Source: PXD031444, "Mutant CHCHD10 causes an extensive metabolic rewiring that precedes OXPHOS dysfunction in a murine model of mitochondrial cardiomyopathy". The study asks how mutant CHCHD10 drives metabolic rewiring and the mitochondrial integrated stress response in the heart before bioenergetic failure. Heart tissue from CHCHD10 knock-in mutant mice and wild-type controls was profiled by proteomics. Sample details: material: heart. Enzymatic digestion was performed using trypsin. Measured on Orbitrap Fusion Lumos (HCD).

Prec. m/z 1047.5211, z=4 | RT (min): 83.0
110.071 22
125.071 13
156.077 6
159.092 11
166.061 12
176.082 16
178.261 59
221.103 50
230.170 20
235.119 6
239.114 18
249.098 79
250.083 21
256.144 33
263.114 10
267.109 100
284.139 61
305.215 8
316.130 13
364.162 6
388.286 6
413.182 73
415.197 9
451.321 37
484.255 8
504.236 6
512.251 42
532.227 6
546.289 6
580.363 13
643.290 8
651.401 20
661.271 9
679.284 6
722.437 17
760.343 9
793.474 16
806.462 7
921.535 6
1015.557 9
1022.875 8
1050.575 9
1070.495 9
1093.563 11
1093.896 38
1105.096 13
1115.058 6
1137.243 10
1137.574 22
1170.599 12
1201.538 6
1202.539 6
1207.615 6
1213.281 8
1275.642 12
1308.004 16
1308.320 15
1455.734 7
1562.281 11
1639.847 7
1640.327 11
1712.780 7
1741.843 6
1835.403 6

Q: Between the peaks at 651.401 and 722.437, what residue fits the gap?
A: The interval measures 71.036 and matches alanine (A), residue mass 71.037.

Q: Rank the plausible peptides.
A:
1. EHPWEVMPDLYFYRDPEEIEK[TMTpro]EEQAAAEK[TMTpro] (very strong)

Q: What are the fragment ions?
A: 110.071 immonium H; 159.092 immonium W; 239.114 a2; 249.098 b2-H2O; 267.109 b2; 305.215 tag ion; 364.162 b3; 413.182 internal PWE; 415.197 internal WEV; 451.321 y1; 512.251 internal PWEV; 532.227 b4-H2O; 580.363 y2; 643.290 internal PWEVM; 651.401 y3; 661.271 b5-H2O; 679.284 b5; 722.437 y4; 760.343 b6-H2O; 793.474 y5; 806.462 y9++; 921.535 y6; 1022.875 y20+++; 1050.575 y7; 1093.563 y22+++; 1093.896 y22+++ M+1; 1105.096 y14++; 1137.243 y23+++; 1137.574 y23+++ M+1; 1213.281 y25+++; 1639.847 y22++

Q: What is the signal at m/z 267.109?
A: m/z 267.109 represents b2, namely the first 2 residues (EH), charge 1+.

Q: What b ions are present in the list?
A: b2, b3 and b5.

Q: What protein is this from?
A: Small ribosomal subunit protein uS2 (Rpsa, P14206), residues 192 to 220.